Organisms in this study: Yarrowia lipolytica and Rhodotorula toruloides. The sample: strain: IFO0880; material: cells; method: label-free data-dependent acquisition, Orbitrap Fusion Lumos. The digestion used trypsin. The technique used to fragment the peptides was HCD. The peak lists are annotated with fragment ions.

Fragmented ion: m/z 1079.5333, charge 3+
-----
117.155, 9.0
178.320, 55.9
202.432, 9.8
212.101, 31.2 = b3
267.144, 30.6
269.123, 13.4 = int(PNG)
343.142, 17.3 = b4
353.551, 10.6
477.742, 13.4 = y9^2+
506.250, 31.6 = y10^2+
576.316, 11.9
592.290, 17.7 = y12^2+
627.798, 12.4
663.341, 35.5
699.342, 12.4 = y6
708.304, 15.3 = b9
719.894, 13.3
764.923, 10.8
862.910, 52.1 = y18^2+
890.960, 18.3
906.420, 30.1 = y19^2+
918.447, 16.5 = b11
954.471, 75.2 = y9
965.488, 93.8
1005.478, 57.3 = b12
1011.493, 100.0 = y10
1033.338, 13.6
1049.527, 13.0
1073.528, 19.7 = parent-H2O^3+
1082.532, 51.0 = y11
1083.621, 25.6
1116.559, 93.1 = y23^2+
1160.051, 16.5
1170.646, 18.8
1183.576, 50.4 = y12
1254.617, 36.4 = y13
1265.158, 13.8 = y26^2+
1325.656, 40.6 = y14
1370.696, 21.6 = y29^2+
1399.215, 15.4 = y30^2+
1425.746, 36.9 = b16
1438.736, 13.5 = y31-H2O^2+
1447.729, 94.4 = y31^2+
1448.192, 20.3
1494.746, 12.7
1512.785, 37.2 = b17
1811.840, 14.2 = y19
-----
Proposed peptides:
1. GGPMPGPGGPLSPPLISPNGMAATAGPASSTQHAR 90%
Chemical formula: C138H222N42O44S2
Monoisotopic mass: 3235.5867 Da
Share of listed intensity explained: 70%
Bond coverage: 16 of 34
Source protein: Uncharacterized protein (FGENESH: predicted gene_3.182, A0A0K3CBF9)
Position in protein: 672-706
Species: Rhodotorula toruloides
Order not fixed by the main ion series: G1-P3, P7-G9, P10-L11, P13-I16, P18-M21, P27-S29, S30-R35